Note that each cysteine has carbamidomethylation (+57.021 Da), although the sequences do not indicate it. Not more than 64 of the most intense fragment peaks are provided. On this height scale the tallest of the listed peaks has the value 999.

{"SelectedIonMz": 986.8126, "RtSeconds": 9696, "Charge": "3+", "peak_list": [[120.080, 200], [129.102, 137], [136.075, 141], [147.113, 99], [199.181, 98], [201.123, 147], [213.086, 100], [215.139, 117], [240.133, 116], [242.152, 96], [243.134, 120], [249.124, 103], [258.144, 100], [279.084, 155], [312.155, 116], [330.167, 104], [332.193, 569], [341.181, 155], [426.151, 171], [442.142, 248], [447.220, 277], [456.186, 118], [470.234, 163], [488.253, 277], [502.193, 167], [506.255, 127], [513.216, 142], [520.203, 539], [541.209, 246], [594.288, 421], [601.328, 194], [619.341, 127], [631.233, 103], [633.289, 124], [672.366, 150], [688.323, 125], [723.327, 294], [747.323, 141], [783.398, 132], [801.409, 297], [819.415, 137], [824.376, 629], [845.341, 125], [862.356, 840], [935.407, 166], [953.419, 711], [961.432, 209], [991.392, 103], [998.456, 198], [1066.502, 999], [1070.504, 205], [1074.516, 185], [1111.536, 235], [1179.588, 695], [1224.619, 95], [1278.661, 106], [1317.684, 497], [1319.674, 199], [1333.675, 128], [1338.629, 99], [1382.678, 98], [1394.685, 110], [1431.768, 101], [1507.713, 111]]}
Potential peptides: {"GTVTFIAEPGSYDINDVILETEFDGQK": "confident"}
Chemical formula: C132H200N30O47
Theoretical neutral mass: 2957.4182 Da
Matched intensity: 61%
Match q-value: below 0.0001
Protein match: H(+)-transporting two-sector ATPase (DPMN_076051, A0A9D3YIE1)
Neutral mass: 2957.416 Da
Peak annotations: 1066.502: y9, 953.419: y8, 1179.588: y10, 824.376: y7, 332.193: y3, 520.203: int. PGSYD, 594.288: y5, 801.409: b8-H2O, 723.327: y6, 447.220: y4, 488.253: b5-H2O, 1070.504: y19^2+, 120.080: immonium F, 601.328: b6-H2O, 935.407: y8-H2O, 341.181: b4-H2O, 672.366: b7-H2O, 201.123: int. TV, 136.075: immonium Y, 129.102: y1-H2O, 819.415: b8, 619.341: b6, 506.255: b5, 633.289: int. PGSYDI, 243.134: int. LE, 215.139: int. LE-CO, 240.133: b3-H2O, 1507.713: y13, 1278.661: y11, 249.124: int. TF, 258.144: b3, 147.113: y1, 1338.629: b13

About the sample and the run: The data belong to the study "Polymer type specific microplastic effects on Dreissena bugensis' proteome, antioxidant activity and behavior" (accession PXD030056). The analysed material came from Dreissena rostriformis bugensis. The digestion used trypsin. MS used: Q Exactive HF-X.